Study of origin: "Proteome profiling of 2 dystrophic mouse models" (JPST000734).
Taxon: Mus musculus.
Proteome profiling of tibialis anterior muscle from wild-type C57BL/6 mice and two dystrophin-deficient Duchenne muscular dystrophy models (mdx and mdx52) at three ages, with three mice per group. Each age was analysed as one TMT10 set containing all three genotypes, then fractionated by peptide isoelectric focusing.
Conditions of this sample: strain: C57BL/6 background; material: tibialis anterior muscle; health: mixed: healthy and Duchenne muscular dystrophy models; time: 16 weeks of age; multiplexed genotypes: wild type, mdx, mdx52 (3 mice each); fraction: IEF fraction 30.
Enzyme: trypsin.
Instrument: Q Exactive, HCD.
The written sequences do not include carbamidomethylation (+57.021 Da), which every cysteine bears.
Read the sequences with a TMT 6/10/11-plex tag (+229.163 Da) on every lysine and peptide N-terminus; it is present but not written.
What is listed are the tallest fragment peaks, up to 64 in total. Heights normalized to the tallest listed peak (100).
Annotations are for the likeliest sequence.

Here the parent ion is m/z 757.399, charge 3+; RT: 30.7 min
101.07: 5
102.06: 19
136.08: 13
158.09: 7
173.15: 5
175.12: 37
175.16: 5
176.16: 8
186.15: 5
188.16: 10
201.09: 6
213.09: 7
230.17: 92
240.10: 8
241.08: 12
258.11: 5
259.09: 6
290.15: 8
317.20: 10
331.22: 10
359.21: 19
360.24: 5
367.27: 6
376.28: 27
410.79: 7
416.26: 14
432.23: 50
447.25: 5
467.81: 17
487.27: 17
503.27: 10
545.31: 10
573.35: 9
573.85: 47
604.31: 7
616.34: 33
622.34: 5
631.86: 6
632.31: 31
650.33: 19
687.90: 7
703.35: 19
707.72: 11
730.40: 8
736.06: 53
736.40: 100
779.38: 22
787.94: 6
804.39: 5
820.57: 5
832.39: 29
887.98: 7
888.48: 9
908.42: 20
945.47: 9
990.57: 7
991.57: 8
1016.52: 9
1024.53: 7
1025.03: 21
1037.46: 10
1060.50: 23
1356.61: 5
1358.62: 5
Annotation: 102.06 -> immonium E; 230.17 -> cleaved tag; 317.20 -> b(1); 367.27 -> y(2) 2+; 376.28 -> y(1); 410.79 -> y(3) 2+; 432.23 -> b(2); 467.81 -> y(4) 2+; 503.27 -> b(3); 604.31 -> a(4); 632.31 -> b(4); 703.35 -> b(5); 736.06 -> parent-CH4SO 3+; 736.40 -> parent-CH4SO 3+ iso1; 804.39 -> a(6); 820.57 -> y(3); 832.39 -> b(6); 945.47 -> b(7); 1060.50 -> b(8)
Hits:
1. SDAEAEIDM(+15.99)ENSKK (confidence 0.99)
Modified residues: oxidation on M9 | Elemental formula: C86[13C]12H163N20[15N]3O35S | Cleavages seen: 12 of 13 | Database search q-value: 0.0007 | Protein match: Talin-2 (Tln2, Q71LX4) | Location: 846-859 | Taxon: Mus musculus | Precursor neutral mass: 2269.175 Da